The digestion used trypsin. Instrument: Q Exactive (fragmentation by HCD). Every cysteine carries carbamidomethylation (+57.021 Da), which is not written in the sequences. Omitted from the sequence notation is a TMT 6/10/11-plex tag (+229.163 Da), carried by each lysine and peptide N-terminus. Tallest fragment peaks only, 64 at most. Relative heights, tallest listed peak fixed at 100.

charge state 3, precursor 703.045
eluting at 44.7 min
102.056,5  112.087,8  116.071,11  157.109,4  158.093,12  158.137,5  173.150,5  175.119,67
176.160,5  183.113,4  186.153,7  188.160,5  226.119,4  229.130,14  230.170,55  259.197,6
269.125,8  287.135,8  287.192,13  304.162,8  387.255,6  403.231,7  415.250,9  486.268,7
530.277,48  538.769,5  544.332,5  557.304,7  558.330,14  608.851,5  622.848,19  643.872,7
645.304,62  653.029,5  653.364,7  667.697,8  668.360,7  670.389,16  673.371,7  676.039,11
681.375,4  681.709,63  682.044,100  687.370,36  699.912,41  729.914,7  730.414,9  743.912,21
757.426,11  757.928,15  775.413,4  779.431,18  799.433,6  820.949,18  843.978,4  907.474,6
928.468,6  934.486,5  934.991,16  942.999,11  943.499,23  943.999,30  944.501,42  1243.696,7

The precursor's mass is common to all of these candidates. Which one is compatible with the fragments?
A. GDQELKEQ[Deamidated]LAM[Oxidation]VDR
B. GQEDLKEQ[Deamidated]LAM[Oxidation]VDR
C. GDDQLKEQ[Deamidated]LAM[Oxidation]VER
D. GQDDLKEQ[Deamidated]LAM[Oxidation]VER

D

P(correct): 99%
Assigned peaks: 102.06 [immonium E]; 112.09 [immonium R-17]; 157.11 [y1-18]; 158.09 [y1-17]; 175.12 [y1]; 230.17 [whole tag]; 259.20 [a1]; 287.14 [y2-17]; 287.19 [b1]; 304.16 [y2]; 387.26 [a2]; 403.23 [y3]; 415.25 [b2]; 486.27 [y4-64]; 530.28 [b3]; 557.30 [y5-64]; 558.33 [b6^2]; 622.85 [b7^2]; 645.30 [b4]; 670.39 [y6-64]; 681.71 [prec-64^3]; 682.04 [prec-64^3 iso1]; 687.37 [b8^2]; 743.91 [b9^2]; 779.43 [b10^2]; 799.43 [y7-64]; 928.47 [y8-64]